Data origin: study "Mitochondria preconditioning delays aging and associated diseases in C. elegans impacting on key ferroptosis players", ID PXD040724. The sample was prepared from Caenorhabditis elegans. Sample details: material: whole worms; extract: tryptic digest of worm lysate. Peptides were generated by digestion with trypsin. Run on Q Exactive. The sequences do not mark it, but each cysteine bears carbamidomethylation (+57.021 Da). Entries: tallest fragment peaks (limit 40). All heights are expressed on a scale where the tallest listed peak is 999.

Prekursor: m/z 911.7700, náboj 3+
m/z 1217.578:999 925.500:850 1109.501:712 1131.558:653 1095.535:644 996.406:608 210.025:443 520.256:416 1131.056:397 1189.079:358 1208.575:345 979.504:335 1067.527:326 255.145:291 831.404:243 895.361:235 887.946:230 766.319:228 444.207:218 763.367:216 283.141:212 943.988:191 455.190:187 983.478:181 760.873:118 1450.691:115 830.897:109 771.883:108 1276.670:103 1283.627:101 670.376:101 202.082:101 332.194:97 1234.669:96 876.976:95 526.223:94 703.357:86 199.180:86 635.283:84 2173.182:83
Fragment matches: 332.194 = y3, 520.256 = y5, 635.283 = y6, 766.319 = y7, 895.361 = y8, 996.406 = y9, 1109.501 = y10, 1208.575 = y11, 1450.691 = y13, 1095.535 = y21(2+), 1131.056 = y22(2+), 202.082 = b3, 1283.627 = b15, 763.367 = b17(2+), 283.141 = b4-H2O, 455.190 = b6-H2O, 526.223 = b7-H2O, 1131.558 = y22(2+) M+1
Candidate: GGSVGDAGGAADRVINQVLTEMDGMNAK, probability 90%
Modifications: none
Molecular formula: C110H185N35O42S2
Precursor error: +0.9 ppm
Backbone bonds with an ion: 12 of 27
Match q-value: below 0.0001
Observed mass: 2732.288 Da